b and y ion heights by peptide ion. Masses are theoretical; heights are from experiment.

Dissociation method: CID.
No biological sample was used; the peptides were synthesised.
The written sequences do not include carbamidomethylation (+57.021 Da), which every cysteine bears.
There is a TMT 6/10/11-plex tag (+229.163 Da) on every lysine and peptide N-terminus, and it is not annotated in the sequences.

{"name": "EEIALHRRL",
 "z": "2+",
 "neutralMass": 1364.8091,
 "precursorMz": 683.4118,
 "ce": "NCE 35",
 "mz_array": [1078.621,1007.611,922.520,878.568,785.461,765.484,694.447,672.377,617.865,601.339,581.363,539.814,504.309,488.255,461.763,444.304,439.788,383.246,359.213,288.203],
 "intensity_array": [14.00,7.00,7.00,13.00,14.00,4.00,1.00,7.00,100.00,10.00,3.00,8.00,20.00,20.00,2.00,1.00,4.00,1.00,13.00,4.00],
 "ion": ["b7","y8","b6","y7","b5","y6","y5","b4","b8^2","b3","y4","b7^2","y8^2","b2","b6^2","y3","y7^2","y6^2","b1","y2"]}

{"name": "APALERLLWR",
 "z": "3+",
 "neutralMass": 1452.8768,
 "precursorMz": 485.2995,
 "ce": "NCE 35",
 "mz_array": [1093.693,980.609,743.468,711.424,640.390,587.366,582.381,577.346,547.350,528.819,490.808,474.282,469.297,436.759,434.266,398.260,372.237,361.198,301.207,175.119],
 "intensity_array": [1.00,2.00,2.00,36.01,100.00,45.00,38.99,25.00,87.01,2.00,13.00,36.01,58.01,5.00,54.00,2.00,75.00,22.00,22.00,21.00],
 "ion": ["b8","b7","y5","b5","b9^2","y4","b4","y9^2","b8^2","y8^2","b7^2","y3","b3","y6^2","b6^2","b2","y5^2","y2","b1","y1"]}

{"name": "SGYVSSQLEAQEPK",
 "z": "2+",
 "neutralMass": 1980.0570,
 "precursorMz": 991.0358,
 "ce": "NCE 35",
 "mz_array": [1664.869,1607.848,1508.743,1444.785,1379.700,1345.716,1258.684,1251.642,1180.605,1171.652,1051.562,1043.593,938.478,930.509,810.419,801.467,730.430,723.387,636.355,602.371,537.287,473.328,376.276,374.224,317.202],
 "intensity_array": [4.00,1.00,68.02,10.00,25.00,28.00,13.00,20.00,47.00,5.00,24.00,15.00,27.00,18.99,10.00,37.01,11.00,15.00,23.00,11.00,24.00,100.00,10.00,7.00,2.00],
 "ion": ["y13","y12","b12","y11","b11","y10","y9","b10","b9","y8","b8","y7","b7","y6","b6","y5","y4","b5","b4","y3","b3","y2","y1","b2","b1"]}

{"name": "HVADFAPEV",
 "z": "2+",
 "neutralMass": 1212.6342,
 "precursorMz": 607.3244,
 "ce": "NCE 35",
 "mz_array": [870.467,799.430,652.362,562.287,548.785,537.335,484.264,466.298,435.737,415.219,400.219,344.182,326.684],
 "intensity_array": [100.00,10.00,4.00,1.00,25.00,2.00,7.00,1.00,10.00,6.00,3.00,60.01,4.00],
 "ion": ["b6","b5","b4","y5","b8^2","b3","b7^2","b2","b6^2","y4","b5^2","y3","b4^2"]}

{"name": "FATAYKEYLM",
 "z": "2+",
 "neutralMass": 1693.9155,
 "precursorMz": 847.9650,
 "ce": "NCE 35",
 "mz_array": [1318.691,1269.724,1247.654,1146.607,1140.682,1075.570,912.506,783.424,773.440,716.897,635.366,620.361,570.845,549.323,448.276,377.239],
 "intensity_array": [11.00,2.00,11.00,9.00,1.00,11.00,8.00,11.00,98.00,100.00,34.01,9.00,17.00,9.00,9.00,10.00],
 "ion": ["y9","b7","y8","y7","b6","y6","y5","b5","b9^2","b8^2","b7^2","b4","b6^2","b3","b2","b1"]}

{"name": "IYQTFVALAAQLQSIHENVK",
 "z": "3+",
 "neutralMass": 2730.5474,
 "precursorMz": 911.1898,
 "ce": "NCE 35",
 "mz_array": [1676.957,1566.880,1548.899,1495.843,1435.815,1424.806,1307.756,1296.747,1236.719,1195.157,1183.663,1178.647,1165.682,1129.113,1113.626,1072.091,1055.605,1052.598,1049.597,1007.570,999.073,981.561,968.573,882.492,876.004,855.489,840.486,783.944,748.425,735.424,718.430,712.907,648.877,634.376,592.335,589.387,528.306,506.318,484.790,475.344,428.248,376.276,359.718,343.254],
 "intensity_array": [5.71,5.71,5.71,8.57,8.57,5.71,11.43,17.14,37.13,22.85,31.42,37.13,34.28,14.28,5.71,42.85,42.85,34.28,14.28,22.85,20.00,25.71,11.43,79.98,14.28,94.29,22.85,25.71,25.71,25.71,42.85,8.57,25.71,17.14,8.57,28.56,8.57,5.71,17.14,8.57,20.00,100.00,8.57,51.42],
 "ion": ["b13","y12","b12","y11","b11","y10","b10","y9","b9","y19^2","y8","b19^2","b8","b18^2","y18^2","b17^2","y7","b7","y17^2","b16^2","y16^2","b6","y6","b5","y14^2","y5","y13^2","y12^2","y11^2","b4","y4","y10^2","y9^2","b3","y8^2","y3","y7^2","b2","y6^2","y2","y5^2","y1","y4^2","b1"]}

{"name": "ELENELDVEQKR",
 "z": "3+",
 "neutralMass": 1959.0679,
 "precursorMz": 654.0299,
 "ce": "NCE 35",
 "mz_array": [1300.647,1171.604,1072.536,1003.573,957.509,893.485,888.546,844.425,801.438,789.478,744.896,715.382,680.375,660.435,623.354,601.339,558.832,502.290,472.297,444.777,395.243,359.213,330.721],
 "intensity_array": [3.00,2.00,39.99,2.00,4.00,16.00,3.00,15.00,12.00,1.00,5.00,6.00,13.00,1.00,1.00,11.00,23.00,4.00,5.00,100.00,2.00,5.00,16.00],
 "ion": ["b9","b8","b7","y6","b6","b11^2","y5","b5","y11^2","y4","y10^2","b4","y9^2","y3","y8^2","b3","y7^2","y6^2","b2","y5^2","y4^2","b1","y3^2"]}

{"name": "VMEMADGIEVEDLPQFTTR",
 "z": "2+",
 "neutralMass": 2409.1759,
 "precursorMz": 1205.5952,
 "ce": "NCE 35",
 "mz_array": [1950.911,1821.869,1690.828,1661.796,1619.791,1548.712,1504.764,1447.743,1433.685,1334.659,1304.643,1205.574,1106.548,1076.532,977.505,963.448,906.426,862.478,791.399,749.394,720.362,652.341,589.322,524.283,460.279,377.214],
 "intensity_array": [3.00,7.00,8.00,14.00,10.00,52.00,68.02,3.00,8.00,17.00,11.00,4.00,11.00,21.00,13.00,18.99,83.98,100.00,12.00,24.00,16.00,1.00,21.00,2.00,7.00,1.00],
 "ion": ["y17","y16","y15","b13","y14","b12","y13","y12","b11","y11","b10","b9","y9","b8","y8","b7","b6","y7","b5","y6","b4","y5","b3","y4","b2","y3"]}

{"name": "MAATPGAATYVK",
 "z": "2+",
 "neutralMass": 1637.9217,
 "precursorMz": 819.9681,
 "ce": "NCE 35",
 "mz_array": [1278.725,1263.661,1207.688,1164.592,1136.651,1035.604,1001.529,938.551,900.481,881.529,829.444,810.492,758.407,739.455,639.866,638.407,604.333,518.305,503.285,475.344,432.248,376.276,361.211],
 "intensity_array": [12.00,8.00,12.00,5.00,18.99,100.00,5.00,6.00,6.00,4.00,4.00,14.00,4.00,11.00,3.00,10.00,52.98,1.00,36.01,13.00,22.00,14.00,15.00],
 "ion": ["y11","b11","y10","b10","y9","y8","b9","y7","b8","y6","b7","y5","b6","y4","y11^2","y3","b4","y8^2","b3","y2","b2","y1","b1"]}

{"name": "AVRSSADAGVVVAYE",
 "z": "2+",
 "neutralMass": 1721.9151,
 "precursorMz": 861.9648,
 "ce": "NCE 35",
 "mz_array": [1412.806,1341.769,1242.700,1143.632,1044.564,987.542,916.505,807.425,801.478,788.438,706.907,671.388,662.331,621.854,572.320,522.785,481.229,458.756,311.124],
 "intensity_array": [6.00,7.00,12.00,12.00,3.00,3.00,20.00,3.00,2.00,31.01,100.00,74.02,2.00,68.02,24.00,7.00,1.00,14.00,4.00],
 "ion": ["b13","b12","b11","b10","b9","b8","b7","y8","b6","b14^2","b13^2","b12^2","y13^2","b11^2","b10^2","b9^2","y4","b7^2","y2"]}

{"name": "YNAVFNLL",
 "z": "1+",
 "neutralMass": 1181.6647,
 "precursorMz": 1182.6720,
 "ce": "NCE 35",
 "mz_array": [1051.577,938.493,824.450,677.382,676.403,578.314,507.276,393.234],
 "intensity_array": [100.00,62.01,36.01,48.00,2.00,27.00,14.00,3.00],
 "ion": ["b7","b6","b5","b4","y6","b3","b2","b1"]}